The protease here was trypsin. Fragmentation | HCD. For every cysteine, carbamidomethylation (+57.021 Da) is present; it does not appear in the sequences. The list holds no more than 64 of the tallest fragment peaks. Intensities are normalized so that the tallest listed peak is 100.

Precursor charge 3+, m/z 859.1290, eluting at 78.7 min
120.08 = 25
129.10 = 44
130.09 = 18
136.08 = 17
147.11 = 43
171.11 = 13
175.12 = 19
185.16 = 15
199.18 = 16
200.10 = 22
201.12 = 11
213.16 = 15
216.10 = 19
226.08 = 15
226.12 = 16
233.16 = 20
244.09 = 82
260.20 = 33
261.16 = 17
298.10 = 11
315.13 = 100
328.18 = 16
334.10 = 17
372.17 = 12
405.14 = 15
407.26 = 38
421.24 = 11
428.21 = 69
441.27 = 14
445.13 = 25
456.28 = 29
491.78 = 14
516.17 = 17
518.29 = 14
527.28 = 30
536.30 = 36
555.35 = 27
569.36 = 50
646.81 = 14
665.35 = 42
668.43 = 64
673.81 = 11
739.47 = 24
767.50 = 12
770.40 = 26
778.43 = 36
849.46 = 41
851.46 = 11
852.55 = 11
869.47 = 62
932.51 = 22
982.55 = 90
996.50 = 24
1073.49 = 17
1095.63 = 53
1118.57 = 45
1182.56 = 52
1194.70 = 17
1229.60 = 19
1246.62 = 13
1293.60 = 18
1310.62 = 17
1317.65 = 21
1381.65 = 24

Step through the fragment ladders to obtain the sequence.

The precursor appears at m/z 859.1290 with charge 3+; its neutral mass is 2574.365 Da.

y ladder from the C-terminus, baseline water + proton = 19.018:
y1 147.11: +128.09 = K
y2 260.20: +113.09 = L/I
y3 407.26: +147.06 = F
y4 536.30: +129.04 = E
y5 665.35: +129.05 = E
y6 778.43: +113.08 = L/I
y7 849.46: +71.03 = A
y8 996.50: +147.04 = M(+15.99)
y ion 1182.56: +186.06 = possibly W, or A + D, or E + G
y ion 1310.62: +128.06 = Q
y ion 1381.65: +71.03 = A
From the final y ion to the full peptide (MH+): 1193.72 = an unread stretch

Starting from a proton (1.007), the b series reads from the N-terminus:
b2 244.09: +243.08 = possibly D + Q, or E + N, or G + W
b3 315.13: +71.04 = A
b4 428.21: +113.08 = L/I
b5 527.28: +99.07 = V
b7 770.40: +243.12 = possibly D + K, or G + W, or R + S
b8 869.47: +99.07 = V
b9 982.55: +113.08 = L/I
b10 1095.63: +113.08 = L/I
b11 1194.70: +99.07 = V

Combined: [243.08 Da]ALV[243.12 Da]VLLVAQ[186.06 Da]M[+15.9949]ALEEFLK. These steps give only the mass of each gap. L = Leu or Ile.

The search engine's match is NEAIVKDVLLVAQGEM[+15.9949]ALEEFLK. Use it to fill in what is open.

243.08: NE, 243.086 by calculation
243.12: KD, 243.122 by calculation
186.06: GE, 186.064 by calculation
Peptide mass: 2574.361 Da (calculated).

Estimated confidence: almost certain, 99%
Identified fragments: 147.11 -> y1, 260.20 -> y2, 407.26 -> y3, 536.30 -> y4, 665.35 -> y5, 778.43 -> y6, 849.46 -> y7, 996.50 -> y8, 1182.56 -> y10, 1310.62 -> y11, 1381.65 -> y12, 244.09 -> b2, 315.13 -> b3, 428.21 -> b4, 527.28 -> b5, 770.40 -> b7, 869.47 -> b8, 982.55 -> b9, 491.78 -> b9²⁺, 1095.63 -> b10, 1194.70 -> b11, 129.10 -> y1-H2O, 130.09 -> y1-NH3, 518.29 -> y4-H2O, 932.51 -> y8-CH4SO, 1118.57 -> y10-CH4SO, 1246.62 -> y11-CH4SO, 1293.60 -> y11-NH3, 646.81 -> y11-H2O²⁺, 1317.65 -> y12-CH4SO, 226.08 -> b2-H2O, 298.10 -> b3-NH3, 851.46 -> b8-H2O, 216.10 -> a2, 171.11 -> int VA, 185.16 -> int IV-CO, 200.10 -> int AQ, 213.16 -> int IV, 233.16 -> int FL-CO, 261.16 -> int FL, 328.18 -> int DVL, 334.10 -> int GEM[+15.9949], 372.17 -> int LEE, 405.14 -> int GEM[+15.9949]A, 441.27 -> int DVLL, 456.28 -> int IVKD, 120.08 -> imm(F)